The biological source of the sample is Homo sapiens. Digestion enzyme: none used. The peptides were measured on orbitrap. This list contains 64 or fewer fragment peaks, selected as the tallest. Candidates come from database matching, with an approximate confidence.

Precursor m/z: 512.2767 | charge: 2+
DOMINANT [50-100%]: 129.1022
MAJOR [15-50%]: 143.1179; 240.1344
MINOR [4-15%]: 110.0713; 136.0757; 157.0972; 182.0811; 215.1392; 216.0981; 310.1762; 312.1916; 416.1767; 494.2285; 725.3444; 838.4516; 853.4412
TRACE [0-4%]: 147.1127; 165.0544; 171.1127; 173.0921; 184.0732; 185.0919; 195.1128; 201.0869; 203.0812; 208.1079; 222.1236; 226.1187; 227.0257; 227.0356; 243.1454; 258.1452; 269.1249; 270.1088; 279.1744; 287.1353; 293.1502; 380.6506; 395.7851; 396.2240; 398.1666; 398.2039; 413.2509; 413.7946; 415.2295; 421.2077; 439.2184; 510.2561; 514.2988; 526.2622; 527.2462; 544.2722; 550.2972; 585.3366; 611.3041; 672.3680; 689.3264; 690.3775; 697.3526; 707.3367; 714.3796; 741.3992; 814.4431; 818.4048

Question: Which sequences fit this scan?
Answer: {"GLKNTAEKY": "99%"}

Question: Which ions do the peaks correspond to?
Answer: y1 +Y 182.08, y2 +K 310.18, y3 +E 439.22, y4 +A 510.26, y5 +T 611.30, y6 +N 725.34, y7 +K 853.44, b2 +GL 171.11, b4 +KN 413.25, b5 +T 514.30, b6 +A 585.34, b7 +E 714.38, y2-NH3 293.15, y3-H2O 421.21, y6-H2O 707.34, b4-NH3 396.22, b7-NH3 697.35, a2 143.12, NTA-H2O internal 269.12, NTA internal 287.14, KNTA internal 415.23, NTAE internal 416.18, imm(Y) 136.08